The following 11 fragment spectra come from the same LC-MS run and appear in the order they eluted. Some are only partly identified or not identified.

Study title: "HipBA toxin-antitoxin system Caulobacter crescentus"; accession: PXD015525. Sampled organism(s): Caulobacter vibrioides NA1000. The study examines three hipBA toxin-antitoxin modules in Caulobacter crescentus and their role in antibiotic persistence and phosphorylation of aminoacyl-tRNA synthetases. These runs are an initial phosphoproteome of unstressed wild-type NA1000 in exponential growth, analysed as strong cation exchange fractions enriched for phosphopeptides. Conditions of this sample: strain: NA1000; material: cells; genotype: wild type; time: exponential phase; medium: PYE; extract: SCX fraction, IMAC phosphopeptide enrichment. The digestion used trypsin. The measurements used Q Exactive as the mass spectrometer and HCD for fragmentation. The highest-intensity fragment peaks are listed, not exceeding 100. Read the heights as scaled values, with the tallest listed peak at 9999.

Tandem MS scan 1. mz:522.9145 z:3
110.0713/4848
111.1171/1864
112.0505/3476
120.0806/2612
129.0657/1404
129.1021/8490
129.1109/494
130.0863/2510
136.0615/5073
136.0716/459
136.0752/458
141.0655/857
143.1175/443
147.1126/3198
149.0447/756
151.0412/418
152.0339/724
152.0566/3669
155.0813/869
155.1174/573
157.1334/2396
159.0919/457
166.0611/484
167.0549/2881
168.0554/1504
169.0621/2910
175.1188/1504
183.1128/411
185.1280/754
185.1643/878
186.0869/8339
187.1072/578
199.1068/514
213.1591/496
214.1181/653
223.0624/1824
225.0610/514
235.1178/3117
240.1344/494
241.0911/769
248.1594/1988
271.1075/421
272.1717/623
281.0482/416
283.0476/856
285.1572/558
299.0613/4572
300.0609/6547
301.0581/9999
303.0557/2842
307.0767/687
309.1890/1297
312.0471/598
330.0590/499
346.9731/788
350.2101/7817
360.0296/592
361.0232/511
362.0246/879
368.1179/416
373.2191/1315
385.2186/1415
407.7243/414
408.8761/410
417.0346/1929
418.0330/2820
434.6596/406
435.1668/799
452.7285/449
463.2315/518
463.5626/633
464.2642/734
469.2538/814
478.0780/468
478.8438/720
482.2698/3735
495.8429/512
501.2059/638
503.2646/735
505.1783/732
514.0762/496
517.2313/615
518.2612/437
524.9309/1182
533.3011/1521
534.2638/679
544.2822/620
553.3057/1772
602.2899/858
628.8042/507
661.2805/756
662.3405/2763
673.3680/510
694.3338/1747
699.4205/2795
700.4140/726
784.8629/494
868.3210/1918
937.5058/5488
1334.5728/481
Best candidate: (fo)-TSFHHDDPERAVK
Chance of being right: 0.85
Modified residues: formylation on the N-terminus | Calculated mass: 1565.7223 Da | Protein: Probable chemoreceptor glutamine deamidase CheD (cheD, B8GZ98) | Neutral mass: 1565.722 Da | Residues the ladder does not order: T1-F3, H5-D6, P8-A11
Peak identities: 147.1126 is y1, 699.4205 is y6, 350.2101 is y6(2+), 407.7243 is y7(2+), 602.2899 is y10(2+), 501.2059 is b4, 868.3210 is b7, 434.6596 is b7(2+), 661.2805 is b11(2+), 129.1021 is y1-H2O, 130.0863 is y1-NH3, 110.0713 is imm(H), 120.0806 is imm(F)

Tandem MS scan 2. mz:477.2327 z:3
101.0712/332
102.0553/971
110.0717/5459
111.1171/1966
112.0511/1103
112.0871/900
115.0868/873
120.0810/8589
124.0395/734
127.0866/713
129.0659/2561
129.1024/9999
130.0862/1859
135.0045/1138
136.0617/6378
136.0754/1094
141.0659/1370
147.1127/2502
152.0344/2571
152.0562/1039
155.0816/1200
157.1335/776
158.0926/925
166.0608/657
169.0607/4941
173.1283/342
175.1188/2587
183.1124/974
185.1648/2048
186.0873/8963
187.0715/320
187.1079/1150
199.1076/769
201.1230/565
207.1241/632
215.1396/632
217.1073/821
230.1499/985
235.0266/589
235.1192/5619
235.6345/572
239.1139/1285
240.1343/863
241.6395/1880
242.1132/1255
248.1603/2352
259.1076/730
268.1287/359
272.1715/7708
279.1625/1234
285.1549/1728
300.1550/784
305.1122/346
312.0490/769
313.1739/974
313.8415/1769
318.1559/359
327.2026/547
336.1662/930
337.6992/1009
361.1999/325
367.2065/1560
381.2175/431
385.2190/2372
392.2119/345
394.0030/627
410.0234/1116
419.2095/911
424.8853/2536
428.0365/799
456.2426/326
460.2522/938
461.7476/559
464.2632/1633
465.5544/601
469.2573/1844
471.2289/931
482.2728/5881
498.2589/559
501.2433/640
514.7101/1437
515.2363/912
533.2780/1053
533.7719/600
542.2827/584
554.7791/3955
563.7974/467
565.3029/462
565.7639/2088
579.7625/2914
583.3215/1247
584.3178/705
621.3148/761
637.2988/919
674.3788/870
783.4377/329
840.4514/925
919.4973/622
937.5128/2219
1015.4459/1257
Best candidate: none found
Neutral mass: 1428.676 Da

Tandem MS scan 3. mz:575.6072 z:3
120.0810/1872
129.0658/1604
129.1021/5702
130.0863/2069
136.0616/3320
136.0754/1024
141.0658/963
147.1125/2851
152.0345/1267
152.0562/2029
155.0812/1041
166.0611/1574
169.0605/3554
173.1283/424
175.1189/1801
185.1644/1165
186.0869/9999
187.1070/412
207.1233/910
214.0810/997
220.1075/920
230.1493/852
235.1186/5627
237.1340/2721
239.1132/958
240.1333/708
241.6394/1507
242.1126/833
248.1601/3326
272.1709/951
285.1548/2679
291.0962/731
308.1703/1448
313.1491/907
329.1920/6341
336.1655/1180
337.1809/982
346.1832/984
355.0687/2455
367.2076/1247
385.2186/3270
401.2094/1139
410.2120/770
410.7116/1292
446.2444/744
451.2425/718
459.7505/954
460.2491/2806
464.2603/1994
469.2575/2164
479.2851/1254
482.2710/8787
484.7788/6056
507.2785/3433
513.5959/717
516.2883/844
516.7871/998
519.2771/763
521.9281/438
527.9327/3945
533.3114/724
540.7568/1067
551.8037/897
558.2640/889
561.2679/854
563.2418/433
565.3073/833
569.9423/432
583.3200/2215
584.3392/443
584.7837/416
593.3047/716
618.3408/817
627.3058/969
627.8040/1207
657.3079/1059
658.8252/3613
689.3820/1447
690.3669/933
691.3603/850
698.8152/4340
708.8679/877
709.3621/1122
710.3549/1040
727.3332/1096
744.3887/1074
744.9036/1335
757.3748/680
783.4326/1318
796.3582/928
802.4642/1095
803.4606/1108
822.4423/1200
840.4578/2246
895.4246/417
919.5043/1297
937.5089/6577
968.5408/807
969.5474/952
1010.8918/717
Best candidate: (fo)-DFTPRPPRGDNDGPR
Chance of being right: 0.30
Neutral mass: 1723.800 Da
Peak identities: 175.1189 is y1, 272.1709 is y2, 329.1920 is y3, 558.2640 is y5, 540.7568 is y10(2+), 527.9327 is y14(3+), 291.0962 is b2, 698.8152 is b12(2+), 727.3332 is b13(2+), 658.8252 is y12-NH3(2+), 708.8679 is y13-H2O(2+), 120.0810 is imm(F)

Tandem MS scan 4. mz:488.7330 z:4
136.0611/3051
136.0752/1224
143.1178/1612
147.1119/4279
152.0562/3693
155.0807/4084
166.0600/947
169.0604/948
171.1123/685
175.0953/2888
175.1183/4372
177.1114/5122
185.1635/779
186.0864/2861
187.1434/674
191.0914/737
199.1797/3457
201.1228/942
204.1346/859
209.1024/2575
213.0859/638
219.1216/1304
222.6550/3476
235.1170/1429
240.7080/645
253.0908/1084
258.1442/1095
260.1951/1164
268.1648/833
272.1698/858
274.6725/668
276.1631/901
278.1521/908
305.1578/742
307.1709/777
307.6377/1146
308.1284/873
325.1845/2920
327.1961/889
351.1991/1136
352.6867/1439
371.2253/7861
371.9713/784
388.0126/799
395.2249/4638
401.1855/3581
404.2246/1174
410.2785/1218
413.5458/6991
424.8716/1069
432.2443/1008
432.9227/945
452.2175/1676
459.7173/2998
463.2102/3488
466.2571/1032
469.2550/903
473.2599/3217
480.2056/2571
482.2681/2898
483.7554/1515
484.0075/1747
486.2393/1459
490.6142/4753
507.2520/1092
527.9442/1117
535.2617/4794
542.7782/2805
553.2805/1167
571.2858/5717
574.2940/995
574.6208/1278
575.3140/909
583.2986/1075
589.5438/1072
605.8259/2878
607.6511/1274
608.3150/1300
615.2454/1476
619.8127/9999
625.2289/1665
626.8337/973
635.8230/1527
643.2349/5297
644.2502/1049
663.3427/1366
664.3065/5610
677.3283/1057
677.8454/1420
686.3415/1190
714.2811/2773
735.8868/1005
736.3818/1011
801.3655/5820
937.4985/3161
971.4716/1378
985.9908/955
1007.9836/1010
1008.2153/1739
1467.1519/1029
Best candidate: AHDN(deam)GFAPGLGIHEMGTAR
Chance of being right: 0.90
Modified residues: deamidation on N4 | Calculated mass: 1950.9006 Da | Protein: BetA-family choline dehydrogenase (CCNA_01706, A0A0H3C822) | Neutral mass: 1950.903 Da | Residues the ladder does not order: A1-H2, D3-F6, G11-I12, G16-A18
Peak identities: 175.1183 is y1, 404.2246 is y4, 535.2617 is y5, 664.3065 is y6, 801.3655 is y7, 401.1855 is y7(2+), 971.4716 is y9, 486.2393 is y9(2+), 542.7782 is y10(2+), 571.2858 is y11(2+), 619.8127 is y12(2+), 413.5458 is y12(3+), 209.1024 is b2, 643.2349 is b6, 714.2811 is b7, 191.0914 is b2-H2O, 625.2289 is b6-H2O, 615.2454 is a6, 268.1648 is internal PGL, 325.1845 is internal PGLG

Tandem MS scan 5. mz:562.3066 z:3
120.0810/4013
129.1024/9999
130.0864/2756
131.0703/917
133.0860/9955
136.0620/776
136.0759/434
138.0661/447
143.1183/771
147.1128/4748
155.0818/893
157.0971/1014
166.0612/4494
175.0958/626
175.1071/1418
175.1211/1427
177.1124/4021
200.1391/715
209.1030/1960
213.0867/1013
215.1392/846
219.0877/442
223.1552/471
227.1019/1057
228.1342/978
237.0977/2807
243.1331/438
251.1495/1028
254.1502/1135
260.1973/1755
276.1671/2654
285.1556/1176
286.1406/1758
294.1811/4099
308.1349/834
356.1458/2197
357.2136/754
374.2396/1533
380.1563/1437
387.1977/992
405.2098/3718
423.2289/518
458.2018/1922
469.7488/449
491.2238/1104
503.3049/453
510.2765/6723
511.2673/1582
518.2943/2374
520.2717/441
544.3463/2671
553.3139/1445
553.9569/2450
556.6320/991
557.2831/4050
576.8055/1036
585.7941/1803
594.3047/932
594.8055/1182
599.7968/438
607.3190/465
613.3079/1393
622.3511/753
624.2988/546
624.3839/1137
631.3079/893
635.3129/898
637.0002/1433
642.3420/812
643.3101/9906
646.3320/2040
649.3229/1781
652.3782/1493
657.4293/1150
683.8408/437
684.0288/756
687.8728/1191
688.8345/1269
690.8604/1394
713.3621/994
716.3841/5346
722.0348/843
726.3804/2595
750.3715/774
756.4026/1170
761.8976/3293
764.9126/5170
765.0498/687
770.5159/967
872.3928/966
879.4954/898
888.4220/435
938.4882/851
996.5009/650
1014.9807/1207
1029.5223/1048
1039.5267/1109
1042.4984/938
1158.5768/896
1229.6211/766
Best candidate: (fo)-KPGMSRDDLLGINLK
Chance of being right: 0.80
Not ruled out: K(fo)PGMSRDDLLGINLK [0.10]
Positional isomers that this scan does not fully resolve.
Protein: Malate dehydrogenase (mdh, B8GVT2) | Neutral mass: 1683.898 Da
Peak identities (top candidate): 147.1128 is y1, 260.1973 is y2, 374.2396 is y3, 544.3463 is y5, 657.4293 is y6, 770.5159 is y7, 622.3511 is y11(2+), 687.8728 is y12(2+), 716.3841 is y13(2+), 764.9126 is y14(2+), 510.2765 is y14(3+), 157.0971 is b1, 254.1502 is b2, 458.2018 is b8(2+), 599.7968 is b11(2+), 713.3621 is b13(2+), 130.0864 is y1-NH3, 357.2136 is y3-NH3, 756.4026 is y14-NH3(2+), 129.1024 is a1, 556.6320 is precursor-NH3(3+), 285.1556 is internal GIN

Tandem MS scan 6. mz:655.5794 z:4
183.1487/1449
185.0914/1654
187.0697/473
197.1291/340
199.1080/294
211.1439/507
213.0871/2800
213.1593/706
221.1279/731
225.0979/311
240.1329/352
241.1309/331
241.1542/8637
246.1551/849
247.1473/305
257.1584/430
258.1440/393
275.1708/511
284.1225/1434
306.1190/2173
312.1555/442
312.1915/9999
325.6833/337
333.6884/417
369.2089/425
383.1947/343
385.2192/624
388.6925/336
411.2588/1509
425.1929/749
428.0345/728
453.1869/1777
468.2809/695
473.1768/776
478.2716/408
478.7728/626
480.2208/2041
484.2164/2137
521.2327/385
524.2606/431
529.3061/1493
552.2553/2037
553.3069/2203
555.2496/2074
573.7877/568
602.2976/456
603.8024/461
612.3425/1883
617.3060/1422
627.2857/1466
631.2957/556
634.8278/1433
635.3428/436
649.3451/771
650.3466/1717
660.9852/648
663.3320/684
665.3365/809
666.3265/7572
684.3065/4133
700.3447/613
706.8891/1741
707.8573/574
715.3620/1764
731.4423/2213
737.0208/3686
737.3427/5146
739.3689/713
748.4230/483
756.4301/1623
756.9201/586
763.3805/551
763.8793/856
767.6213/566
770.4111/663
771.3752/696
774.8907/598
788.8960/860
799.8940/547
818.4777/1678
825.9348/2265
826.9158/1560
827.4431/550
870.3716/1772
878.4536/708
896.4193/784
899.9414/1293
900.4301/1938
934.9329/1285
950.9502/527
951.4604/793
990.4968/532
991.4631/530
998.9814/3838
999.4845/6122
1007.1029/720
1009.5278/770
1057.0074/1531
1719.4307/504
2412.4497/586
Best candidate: (fo)-LVAVPDPTAEADRAWFDAHPERK
Chance of being right: 0.30
Neutral mass: 2618.288 Da
Peak identities: 529.3061 is y4, 333.6884 is y5(2+), 369.2089 is y6(2+), 999.4845 is y8, 799.8940 is y13(2+), 899.9414 is y15(2+), 998.9814 is y17(2+), 666.3265 is y17(3+), 737.0208 is y19(3+), 241.1542 is b2, 312.1915 is b3, 411.2588 is b4, 649.3451 is y5-NH3, 213.1593 is a2, 312.1555 is internal VPD, 383.1947 is internal AVPD

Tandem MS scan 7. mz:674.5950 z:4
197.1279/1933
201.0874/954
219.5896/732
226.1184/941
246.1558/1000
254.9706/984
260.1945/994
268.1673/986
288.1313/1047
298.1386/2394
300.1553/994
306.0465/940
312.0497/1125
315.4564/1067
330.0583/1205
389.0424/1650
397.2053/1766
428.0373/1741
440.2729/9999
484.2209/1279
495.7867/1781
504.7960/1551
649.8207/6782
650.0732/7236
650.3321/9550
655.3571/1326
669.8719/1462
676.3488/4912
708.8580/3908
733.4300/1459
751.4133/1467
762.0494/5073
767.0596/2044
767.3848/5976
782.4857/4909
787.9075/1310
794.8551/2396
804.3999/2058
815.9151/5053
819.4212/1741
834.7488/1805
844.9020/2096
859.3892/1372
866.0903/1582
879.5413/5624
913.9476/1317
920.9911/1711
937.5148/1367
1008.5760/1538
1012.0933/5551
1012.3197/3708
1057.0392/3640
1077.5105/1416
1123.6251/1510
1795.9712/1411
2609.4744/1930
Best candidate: VPAEWSGW(diox)LHYTLDEPPTRAPLK
Chance of being right: 0.80
Neutral mass: 2694.351 Da
Peak identities: 260.1945 is y2, 782.4857 is y7, 879.5413 is y8, 440.2729 is y8(2+), 1008.5760 is y9, 504.7960 is y9(2+), 1123.6251 is y10, 819.4212 is y14(2+), 1057.0392 is y18(2+), 767.0596 is y19(3+), 866.0903 is y22(3+), 649.8207 is y22(4+), 197.1279 is b2, 268.1673 is b3, 397.2053 is b4, 495.7867 is y9-H2O(2+), 298.1386 is internal PAE, 484.2209 is internal PAEW, 650.0732 is y22(4+) M+1

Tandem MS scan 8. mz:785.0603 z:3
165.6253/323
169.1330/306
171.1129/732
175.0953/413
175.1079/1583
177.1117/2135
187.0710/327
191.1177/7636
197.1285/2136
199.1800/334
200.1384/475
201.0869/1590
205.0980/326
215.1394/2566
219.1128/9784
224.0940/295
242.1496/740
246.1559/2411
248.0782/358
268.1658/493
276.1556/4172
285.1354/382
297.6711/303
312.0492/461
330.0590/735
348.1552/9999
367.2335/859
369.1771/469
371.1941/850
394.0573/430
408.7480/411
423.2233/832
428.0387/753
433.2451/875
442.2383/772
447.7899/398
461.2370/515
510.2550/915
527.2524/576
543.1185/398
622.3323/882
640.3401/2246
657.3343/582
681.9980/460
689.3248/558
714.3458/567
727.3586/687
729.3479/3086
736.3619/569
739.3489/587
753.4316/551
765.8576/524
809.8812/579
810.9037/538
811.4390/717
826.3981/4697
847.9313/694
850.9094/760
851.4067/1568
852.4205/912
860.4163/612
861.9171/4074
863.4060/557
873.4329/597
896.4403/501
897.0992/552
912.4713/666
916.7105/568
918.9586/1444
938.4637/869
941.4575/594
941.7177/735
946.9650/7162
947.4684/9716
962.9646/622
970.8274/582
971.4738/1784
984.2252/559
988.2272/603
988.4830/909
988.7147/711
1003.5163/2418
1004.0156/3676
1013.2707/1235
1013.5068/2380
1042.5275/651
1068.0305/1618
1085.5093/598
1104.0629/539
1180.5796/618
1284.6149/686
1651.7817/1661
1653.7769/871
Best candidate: FAEIGLAPVGDRFEHGFSFTK(fo)
Chance of being right: 0.50
Not ruled out: FAEIGLAPVGDRFEHGFSFT(fo)K [0.40]
Positional isomers that this scan does not fully resolve.
Protein: Aminopeptidase (CCNA_02588, A0A0H3CB14) | Neutral mass: 2352.159 Da
Peak identities (top candidate): 175.1079 is y1, 276.1556 is y2, 423.2233 is y3, 510.2550 is y4, 714.3458 is y6, 851.4067 is y7, 1651.7817 is y14, 826.3981 is y14(2+), 861.9171 is y15(2+), 946.9650 is y17(2+), 1003.5163 is y18(2+), 1068.0305 is y19(2+), 219.1128 is b2, 348.1552 is b3, 461.2370 is b4, 938.4637 is y17-NH3(2+), 191.1177 is a2, 433.2451 is a4, 169.1330 is internal PV-CO, 171.1129 is internal IG, 197.1285 is internal PV, 201.0869 is internal AE, 205.0980 is internal GF, 242.1496 is internal GLA, 268.1658 is internal APV, 369.1771 is internal PVGD, 371.1941 is internal AEIG, 947.4684 is y17(2+) M+1, 1004.0156 is y18(2+) M+1

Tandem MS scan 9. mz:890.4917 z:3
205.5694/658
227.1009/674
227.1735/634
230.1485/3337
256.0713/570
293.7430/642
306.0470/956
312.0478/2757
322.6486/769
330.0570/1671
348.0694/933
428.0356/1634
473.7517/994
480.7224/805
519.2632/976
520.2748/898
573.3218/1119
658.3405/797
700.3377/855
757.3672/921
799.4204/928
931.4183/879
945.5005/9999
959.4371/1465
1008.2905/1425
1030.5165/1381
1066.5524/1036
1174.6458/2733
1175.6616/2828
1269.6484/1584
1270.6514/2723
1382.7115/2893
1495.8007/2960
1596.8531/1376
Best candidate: LLT(fo)GERPEPTFLITKPFQPETVK
Chance of being right: 0.15
Not ruled out: LLTGERPEPT(fo)FLITKPFQPETVK [0.15]; (fo)-LLTGERPEPTFLITKPFQPETVK [0.10]
Positional isomers that this scan does not fully resolve.
Neutral mass: 2668.453 Da
Peak identities (top candidate): 573.3218 is y5, 945.5005 is y8, 1174.6458 is y10, 227.1735 is b2, 1269.6484 is b11, 1382.7115 is b12, 1495.8007 is b13, 1596.8531 is b14, 227.1009 is internal PE, 230.1485 is internal TK

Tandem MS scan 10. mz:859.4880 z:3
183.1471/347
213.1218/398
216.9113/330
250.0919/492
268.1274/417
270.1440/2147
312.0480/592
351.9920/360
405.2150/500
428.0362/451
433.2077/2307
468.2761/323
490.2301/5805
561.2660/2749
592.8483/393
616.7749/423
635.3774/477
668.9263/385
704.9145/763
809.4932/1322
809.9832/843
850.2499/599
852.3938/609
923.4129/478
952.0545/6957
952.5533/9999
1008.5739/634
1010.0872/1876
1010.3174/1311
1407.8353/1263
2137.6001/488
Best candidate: (fo)-IAGYGALPSTPLPEVPRAVGGILTAK
Chance of being right: 0.40
Neutral mass: 2575.442 Da
Peak identities: 1407.8353 is y14, 809.4932 is y16(2+), 952.0545 is y19(2+), 213.1218 is b2, 270.1440 is b3, 433.2077 is b4, 490.2301 is b5, 561.2660 is b6, 405.2150 is a4, 952.5533 is y19(2+) M+1

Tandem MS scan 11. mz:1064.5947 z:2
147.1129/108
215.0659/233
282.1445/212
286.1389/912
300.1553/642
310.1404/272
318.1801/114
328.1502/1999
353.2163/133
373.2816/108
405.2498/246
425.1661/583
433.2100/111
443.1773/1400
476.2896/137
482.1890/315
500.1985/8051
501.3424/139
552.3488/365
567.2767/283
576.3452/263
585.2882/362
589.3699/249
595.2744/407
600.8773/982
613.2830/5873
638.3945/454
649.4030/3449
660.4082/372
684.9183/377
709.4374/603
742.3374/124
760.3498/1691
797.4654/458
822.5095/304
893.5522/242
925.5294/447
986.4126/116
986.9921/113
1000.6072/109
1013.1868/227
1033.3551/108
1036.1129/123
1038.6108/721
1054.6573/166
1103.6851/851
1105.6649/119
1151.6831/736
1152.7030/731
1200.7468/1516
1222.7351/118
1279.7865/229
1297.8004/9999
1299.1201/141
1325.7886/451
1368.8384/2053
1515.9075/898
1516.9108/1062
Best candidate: (fo)-GELDGLFAPPPLAIAHQLIK
Chance of being right: 0.90
Modified residues: formylation on the N-terminus | Calculated mass: 2127.1728 Da | Protein: NAD(+) diphosphatase (CCNA_00267, A0A0H3C5J2) | Neutral mass: 2127.175 Da | Residues the ladder does not order: G1-E2, P11-L12, A13-I14
Peak identities: 147.1129 is y1, 373.2816 is y3, 501.3424 is y4, 638.3945 is y5, 709.4374 is y6, 893.5522 is y8, 1103.6851 is y10, 552.3488 is y10(2+), 1200.7468 is y11, 600.8773 is y11(2+), 1297.8004 is y12, 649.4030 is y12(2+), 1368.8384 is y13, 684.9183 is y13(2+), 1515.9075 is y14, 215.0659 is b2, 328.1502 is b3, 443.1773 is b4, 500.1985 is b5, 613.2830 is b6, 760.3498 is b7, 310.1404 is b3-H2O, 425.1661 is b4-H2O, 482.1890 is b5-H2O, 595.2744 is b6-H2O, 742.3374 is b7-H2O, 300.1553 is a3, 585.2882 is a6, 286.1389 is internal LDG, 318.1801 is internal GLF, 405.2498 is internal PPPL, 433.2100 is internal DGLF, 476.2896 is internal PPPLA, 589.3699 is internal PPPLAI, 1516.9108 is y14 M+1